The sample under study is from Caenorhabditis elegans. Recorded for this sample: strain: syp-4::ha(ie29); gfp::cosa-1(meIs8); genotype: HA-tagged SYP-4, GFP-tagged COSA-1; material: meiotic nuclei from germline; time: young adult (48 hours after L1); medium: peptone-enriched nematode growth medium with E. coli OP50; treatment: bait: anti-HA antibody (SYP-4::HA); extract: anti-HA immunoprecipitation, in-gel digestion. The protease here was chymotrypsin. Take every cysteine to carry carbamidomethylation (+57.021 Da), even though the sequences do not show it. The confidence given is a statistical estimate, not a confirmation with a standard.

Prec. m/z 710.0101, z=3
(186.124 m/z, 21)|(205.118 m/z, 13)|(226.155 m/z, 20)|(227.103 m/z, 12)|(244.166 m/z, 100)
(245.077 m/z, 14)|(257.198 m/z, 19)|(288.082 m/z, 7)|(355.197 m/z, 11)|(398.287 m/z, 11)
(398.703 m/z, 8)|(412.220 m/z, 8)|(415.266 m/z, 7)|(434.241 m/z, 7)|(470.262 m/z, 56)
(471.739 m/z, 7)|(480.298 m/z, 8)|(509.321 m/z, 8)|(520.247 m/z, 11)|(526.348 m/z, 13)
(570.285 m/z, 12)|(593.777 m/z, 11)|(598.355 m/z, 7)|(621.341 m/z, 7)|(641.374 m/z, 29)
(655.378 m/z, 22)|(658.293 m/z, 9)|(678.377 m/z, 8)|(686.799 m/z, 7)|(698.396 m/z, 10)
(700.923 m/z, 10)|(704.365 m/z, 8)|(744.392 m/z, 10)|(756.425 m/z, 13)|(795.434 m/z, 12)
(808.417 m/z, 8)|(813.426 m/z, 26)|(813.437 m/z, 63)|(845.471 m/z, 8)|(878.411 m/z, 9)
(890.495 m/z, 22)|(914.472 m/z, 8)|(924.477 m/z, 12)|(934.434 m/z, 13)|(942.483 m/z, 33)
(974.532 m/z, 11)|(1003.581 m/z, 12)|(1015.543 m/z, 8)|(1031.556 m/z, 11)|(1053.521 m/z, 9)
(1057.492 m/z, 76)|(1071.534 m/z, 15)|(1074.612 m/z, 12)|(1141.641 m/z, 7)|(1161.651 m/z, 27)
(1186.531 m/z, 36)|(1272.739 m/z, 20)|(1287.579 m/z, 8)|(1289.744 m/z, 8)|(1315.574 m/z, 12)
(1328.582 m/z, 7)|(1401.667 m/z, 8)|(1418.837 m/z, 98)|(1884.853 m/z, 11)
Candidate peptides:
1. RKLQDGDEDEEGTGKPEPK (prob. 99%)
Theoretical neutral mass: 2127.0080 Da
Intensity explained: 65%
Cleavages seen: 15 of 18
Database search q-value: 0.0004
Source protein: Uncharacterized protein T20B12.3 (T20B12.3, P41843)
Location: 437-455
Order not shown by the fragments: R1-L3, P18-K19
Annotation: y2 = 244.166; b9 = 1057.492; y8 = 813.437; y4 = 470.262; b10 = 1186.531; y9 = 942.483; b5 = 641.374; b7 = 813.426; y6 = 655.378; int(GK) = 186.124; y2-18 = 226.155; y10 = 1071.534; int(DE) = 245.077; y7 = 756.425; b4 = 526.348; y9-18 = 924.477; b11 = 1315.574; int(PE) = 227.103; y8-18 = 795.434; b17 = 1884.853; b9-18(2+) = 520.247; b10(2+) = 593.777; b3 = 398.287; y3-18 = 355.197; b6 = 698.396; b11(2+) = 658.293; b16(2+) = 878.411; y10-18 = 1053.521; a11 = 1287.579; int(GKPE) = 412.220; b4-17 = 509.321; b7-17(2+) = 398.703; b8(2+) = 471.739; y5 = 598.355; b12(2+) = 686.799; int(DGD) = 288.082